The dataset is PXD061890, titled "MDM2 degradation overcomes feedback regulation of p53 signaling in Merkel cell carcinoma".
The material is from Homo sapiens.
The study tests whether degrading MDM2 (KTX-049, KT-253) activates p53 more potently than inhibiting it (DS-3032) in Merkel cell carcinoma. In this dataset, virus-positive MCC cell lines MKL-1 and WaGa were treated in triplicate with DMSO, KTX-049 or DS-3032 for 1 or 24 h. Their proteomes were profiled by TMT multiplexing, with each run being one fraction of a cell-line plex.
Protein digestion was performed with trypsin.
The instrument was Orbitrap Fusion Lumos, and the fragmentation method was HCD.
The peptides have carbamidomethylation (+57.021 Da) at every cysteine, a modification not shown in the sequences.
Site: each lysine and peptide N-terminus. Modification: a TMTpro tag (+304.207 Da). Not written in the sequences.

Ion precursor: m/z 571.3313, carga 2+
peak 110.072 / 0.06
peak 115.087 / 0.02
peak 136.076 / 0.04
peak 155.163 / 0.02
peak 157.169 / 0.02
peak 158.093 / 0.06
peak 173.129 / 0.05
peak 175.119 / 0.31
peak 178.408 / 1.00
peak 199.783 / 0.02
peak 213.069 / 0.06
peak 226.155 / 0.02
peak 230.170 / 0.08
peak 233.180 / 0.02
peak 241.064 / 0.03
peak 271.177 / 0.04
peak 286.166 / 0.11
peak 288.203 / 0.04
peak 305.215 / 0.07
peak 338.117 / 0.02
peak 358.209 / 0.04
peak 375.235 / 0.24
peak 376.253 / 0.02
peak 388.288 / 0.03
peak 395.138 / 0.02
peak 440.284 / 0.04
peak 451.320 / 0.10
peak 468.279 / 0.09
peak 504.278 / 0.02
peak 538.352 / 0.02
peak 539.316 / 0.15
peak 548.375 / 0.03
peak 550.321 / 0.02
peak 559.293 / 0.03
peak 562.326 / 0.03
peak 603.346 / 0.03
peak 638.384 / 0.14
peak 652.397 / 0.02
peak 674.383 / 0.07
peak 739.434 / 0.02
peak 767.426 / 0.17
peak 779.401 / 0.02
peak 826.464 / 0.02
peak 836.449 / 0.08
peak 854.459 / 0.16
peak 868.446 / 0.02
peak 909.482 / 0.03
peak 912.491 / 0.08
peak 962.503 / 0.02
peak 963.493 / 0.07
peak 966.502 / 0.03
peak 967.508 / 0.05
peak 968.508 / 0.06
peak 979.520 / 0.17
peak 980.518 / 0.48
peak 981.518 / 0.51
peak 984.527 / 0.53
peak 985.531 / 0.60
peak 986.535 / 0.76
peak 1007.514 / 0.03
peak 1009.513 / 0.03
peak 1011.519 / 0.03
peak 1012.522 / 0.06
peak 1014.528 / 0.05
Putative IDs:
* YAVESIR: 99%
Modifications: only the fixed ones
Monoisotopic mass: 1140.6464 Da
Error: +1.5 ppm
Matched intensity: 25%
Backbone bonds with an ion: 6 of 6
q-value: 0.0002
Measured neutral mass: 1140.648 Da
Marked peaks: y1 = 175.12 | y2 = 288.20 | y3 = 375.24 | y4 = 504.28 | y5 = 603.35 | y6 = 674.38 | b1 = 468.28 | b2 = 539.32 | b3 = 638.38 | b4 = 767.43 | b5 = 854.46 | y1-NH3 = 158.09 | y2-NH3 = 271.18 | y3-NH3 = 358.21 | b5-H2O = 836.45 | a1 = 440.28 | a4 = 739.43 | a5 = 826.46 | prec-H2O++ = 562.33 | imm(Y) = 136.08 | whole tag = 305.22